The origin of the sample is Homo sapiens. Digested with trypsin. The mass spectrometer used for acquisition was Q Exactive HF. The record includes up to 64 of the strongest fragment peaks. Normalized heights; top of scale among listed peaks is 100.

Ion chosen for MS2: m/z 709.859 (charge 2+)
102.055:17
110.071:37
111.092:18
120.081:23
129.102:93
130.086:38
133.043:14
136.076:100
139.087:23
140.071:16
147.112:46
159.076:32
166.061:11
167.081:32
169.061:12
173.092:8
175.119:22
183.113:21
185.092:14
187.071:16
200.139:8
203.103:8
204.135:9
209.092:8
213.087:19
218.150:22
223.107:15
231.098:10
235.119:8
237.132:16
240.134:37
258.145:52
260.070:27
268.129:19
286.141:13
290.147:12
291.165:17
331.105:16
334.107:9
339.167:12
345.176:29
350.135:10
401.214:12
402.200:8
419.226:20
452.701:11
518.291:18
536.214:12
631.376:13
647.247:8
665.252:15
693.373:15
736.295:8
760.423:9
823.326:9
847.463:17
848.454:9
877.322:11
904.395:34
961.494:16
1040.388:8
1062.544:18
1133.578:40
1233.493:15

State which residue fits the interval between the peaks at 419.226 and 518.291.
Gap 99.065: valine (V), residue mass 99.068.

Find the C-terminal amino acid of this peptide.
It is lysine (K).

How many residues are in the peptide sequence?
Length: 13 residues.

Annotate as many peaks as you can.
- y_1 +K, 147.112
- y_2 +G, 204.135
- y_3 +S, 291.165
- y_4 +Q, 419.226
- y_5 +V, 518.291
- y_6 +L, 631.376
- y_7 +E, 760.423
- y_8 +S, 847.463
- y_9 +N, 961.494
- y_10 +T, 1062.544
- y_11 +A, 1133.578
- b_2 +E(cam)V, 286.141
- y_1-H2O, 129.102
- y_1-NH3, 130.086
- y_4-H2O, 401.214
- y_4-NH3, 402.200
- b_2-H2O, 268.129
- b_3-H2O, 339.167
- a_1, 159.076
- a_2, 258.145
- imm. E, 102.055

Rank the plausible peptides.
E(cam)VATNSELVQSGK
Match probability: 85%
Other contenders: (cam)-EVATNSELVQSGK (5%)
These differ only in where the modification sits.

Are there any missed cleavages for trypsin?
No missed cleavages.

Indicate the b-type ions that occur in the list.
b2.

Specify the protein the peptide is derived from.
Keratin, type I cytoskeletal 14 (KRT14, P02533), residues 316 to 328; the same sequence is also encoded elsewhere (other genes: 1).